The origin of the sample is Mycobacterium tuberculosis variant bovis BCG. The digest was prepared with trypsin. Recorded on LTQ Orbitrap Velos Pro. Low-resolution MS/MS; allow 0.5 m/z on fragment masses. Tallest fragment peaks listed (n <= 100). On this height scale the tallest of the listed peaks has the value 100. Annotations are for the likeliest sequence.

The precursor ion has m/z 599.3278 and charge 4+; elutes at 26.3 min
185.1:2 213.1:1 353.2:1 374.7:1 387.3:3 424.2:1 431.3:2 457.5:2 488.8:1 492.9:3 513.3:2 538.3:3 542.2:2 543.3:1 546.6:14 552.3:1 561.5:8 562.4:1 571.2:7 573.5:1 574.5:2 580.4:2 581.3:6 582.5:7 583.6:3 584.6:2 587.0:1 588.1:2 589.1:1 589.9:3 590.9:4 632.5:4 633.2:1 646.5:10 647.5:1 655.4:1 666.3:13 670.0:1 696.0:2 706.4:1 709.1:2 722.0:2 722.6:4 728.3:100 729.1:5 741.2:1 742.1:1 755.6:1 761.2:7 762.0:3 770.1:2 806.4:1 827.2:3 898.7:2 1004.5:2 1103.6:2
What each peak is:
728.3 y(21)+++
666.3 y(19)+++
646.5 y(12)++
561.5 y(10)++
581.3 y(5)-H2O
632.5 y(18)+++
387.3 y(3)
827.2 y(15)++
492.9 y(9)++
709.1 y(20)+++
185.1 a(2)
898.7 b(18)++
Likeliest peptide: LVGETGGKDFVVAHASARPDVLR
Confidence in the match: 0.99
Other contenders: none close
Modified residues: none | Theoretical neutral mass: 2393.2815 Da | Error: +0.2 ppm | Explained intensity: 60% | Measured neutral mass: 2393.282 Da